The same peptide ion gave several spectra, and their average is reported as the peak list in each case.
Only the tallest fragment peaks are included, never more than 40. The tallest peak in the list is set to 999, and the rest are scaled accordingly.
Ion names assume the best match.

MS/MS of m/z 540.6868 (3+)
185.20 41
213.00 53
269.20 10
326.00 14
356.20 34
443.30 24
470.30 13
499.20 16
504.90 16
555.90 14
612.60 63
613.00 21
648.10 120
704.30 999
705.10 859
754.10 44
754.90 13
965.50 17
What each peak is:
ion	m/z
y4	443.30
y11²⁺	612.60
y12²⁺	648.10
y13²⁺	704.30
y14²⁺	754.10
b2	213.00
a2	185.20
ID: LVLAILVNLIDKAPK
P(correct): 99%
Modifications: none | Calculated monoisotopic mass: 1619.0386 Da | Cleavages seen: 5 of 14 | Source protein: V-type proton ATPase subunit H (vma13, O14265) | Order not fixed by the main ion series: I5-D11, K12-K15

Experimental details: Sampled organism(s): Schizosaccharomyces pombe. Peptides were fragmented with CID. MS2 resolution: low (0.5 m/z tolerance).